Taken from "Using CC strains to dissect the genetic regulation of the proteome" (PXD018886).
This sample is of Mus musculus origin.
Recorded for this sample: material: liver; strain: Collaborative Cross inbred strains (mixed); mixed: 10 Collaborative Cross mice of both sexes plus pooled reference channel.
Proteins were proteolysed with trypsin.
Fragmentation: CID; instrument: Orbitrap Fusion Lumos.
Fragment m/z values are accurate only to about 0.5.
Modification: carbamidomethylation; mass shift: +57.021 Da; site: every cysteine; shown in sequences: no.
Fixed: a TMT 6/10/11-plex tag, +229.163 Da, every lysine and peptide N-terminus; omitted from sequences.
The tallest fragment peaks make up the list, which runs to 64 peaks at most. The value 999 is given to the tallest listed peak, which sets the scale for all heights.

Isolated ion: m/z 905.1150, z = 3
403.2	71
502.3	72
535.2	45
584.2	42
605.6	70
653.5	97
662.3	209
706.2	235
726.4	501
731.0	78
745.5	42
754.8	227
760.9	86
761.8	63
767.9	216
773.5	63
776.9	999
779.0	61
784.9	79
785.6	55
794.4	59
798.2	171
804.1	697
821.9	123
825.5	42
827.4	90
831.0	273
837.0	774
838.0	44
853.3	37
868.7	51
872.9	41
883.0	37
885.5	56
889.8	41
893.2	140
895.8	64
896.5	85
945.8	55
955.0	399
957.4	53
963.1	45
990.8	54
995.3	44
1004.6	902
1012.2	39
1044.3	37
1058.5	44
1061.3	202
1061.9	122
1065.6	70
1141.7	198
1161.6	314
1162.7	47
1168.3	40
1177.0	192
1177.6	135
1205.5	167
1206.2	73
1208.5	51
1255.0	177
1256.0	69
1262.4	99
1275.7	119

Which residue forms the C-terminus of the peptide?
The residue is tryptophan (W).

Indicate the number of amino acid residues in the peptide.
The peptide has 23 residues.

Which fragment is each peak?
706.2 y6, 1161.6 y10, 1262.4 y11, 893.2 y16++, 957.4 y17++, 662.3 b11++, 726.4 b12++, 776.9 b13++, 825.5 b14++, 955.0 b16++, 1004.6 b17++, 1061.3 b18++, 1141.7 b19++, 1177.0 b20++, 1205.5 b21++, 1255.0 b22++, 653.5 b11-H2O++, 767.9 b13-H2O++, 896.5 b15-H2O++, 1162.7 y10 iso1

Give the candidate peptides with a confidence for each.
VAAVETEHGSIQTPCVVNCAGVW (0.99)